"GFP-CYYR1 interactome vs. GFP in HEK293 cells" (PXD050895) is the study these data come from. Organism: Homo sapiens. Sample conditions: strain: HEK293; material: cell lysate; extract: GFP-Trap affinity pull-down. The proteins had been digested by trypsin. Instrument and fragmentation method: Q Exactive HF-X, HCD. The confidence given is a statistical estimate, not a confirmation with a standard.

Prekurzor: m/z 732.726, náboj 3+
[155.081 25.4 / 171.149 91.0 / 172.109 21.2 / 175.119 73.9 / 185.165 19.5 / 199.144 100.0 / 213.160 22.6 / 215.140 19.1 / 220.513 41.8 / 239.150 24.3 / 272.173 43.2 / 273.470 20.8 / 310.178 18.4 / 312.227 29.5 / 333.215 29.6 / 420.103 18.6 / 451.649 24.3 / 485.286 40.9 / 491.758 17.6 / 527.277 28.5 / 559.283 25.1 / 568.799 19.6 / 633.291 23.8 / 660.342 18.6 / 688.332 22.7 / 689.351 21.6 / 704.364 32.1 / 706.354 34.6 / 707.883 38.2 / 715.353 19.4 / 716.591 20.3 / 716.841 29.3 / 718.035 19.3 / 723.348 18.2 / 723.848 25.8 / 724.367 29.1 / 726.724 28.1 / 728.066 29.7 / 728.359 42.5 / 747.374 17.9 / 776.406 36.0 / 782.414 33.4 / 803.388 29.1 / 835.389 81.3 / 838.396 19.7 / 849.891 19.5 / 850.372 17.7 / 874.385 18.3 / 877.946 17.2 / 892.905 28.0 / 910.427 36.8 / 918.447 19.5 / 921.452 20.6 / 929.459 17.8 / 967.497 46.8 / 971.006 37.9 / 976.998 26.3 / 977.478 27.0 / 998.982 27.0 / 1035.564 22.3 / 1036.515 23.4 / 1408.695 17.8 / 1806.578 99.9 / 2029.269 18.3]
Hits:
#1 VRVSPQDANPLMANGTLTRR | 90%
Modified residues: none
Elemental formula: C91H158N32O29S
Measured neutral mass: 2195.156 Da
Residues the ladder does not order: V1-R2, P5-D7, A8-N9, P10-N14, G15-R19
Interpreted peaks:
[155.081 25.4 [?] / 171.149 91.0 [?] / 172.109 21.2 [?] / 175.119 73.9 [y1] / 185.165 19.5 [?] / 199.144 100.0 [?] / 213.160 22.6 [?] / 215.140 19.1 [?] / 220.513 41.8 [?] / 239.150 24.3 [b2-NH3] / 272.173 43.2 [?] / 273.470 20.8 [?] / 310.178 18.4 [?] / 312.227 29.5 [?] / 333.215 29.6 [?] / 420.103 18.6 [?] / 451.649 24.3 [?] / 485.286 40.9 [?] / 491.758 17.6 [?] / 527.277 28.5 [?] / 559.283 25.1 [?] / 568.799 19.6 [?] / 633.291 23.8 [?] / 660.342 18.6 [?] / 688.332 22.7 [?] / 689.351 21.6 [?] / 704.364 32.1 [?] / 706.354 34.6 [?] / 707.883 38.2 [y13^2] / 715.353 19.4 [?] / 716.591 20.3 [?] / 716.841 29.3 [?] / 718.035 19.3 [?] / 723.348 18.2 [?] / 723.848 25.8 [?] / 724.367 29.1 [?] / 726.724 28.1 [precursor-H2O^3] / 728.066 29.7 [?] / 728.359 42.5 [?] / 747.374 17.9 [b14^2] / 776.406 36.0 [?] / 782.414 33.4 [b7] / 803.388 29.1 [?] / 835.389 81.3 [?] / 838.396 19.7 [?] / 849.891 19.5 [?] / 850.372 17.7 [?] / 874.385 18.3 [?] / 877.946 17.2 [y16^2] / 892.905 28.0 [?] / 910.427 36.8 [?] / 918.447 19.5 [?] / 921.452 20.6 [y17^2] / 929.459 17.8 [?] / 967.497 46.8 [b9] / 971.006 37.9 [y18^2] / 976.998 26.3 [?] / 977.478 27.0 [?] / 998.982 27.0 [?] / 1035.564 22.3 [?] / 1036.515 23.4 [?] / 1408.695 17.8 [?] / 1806.578 99.9 [?] / 2029.269 18.3 [?]]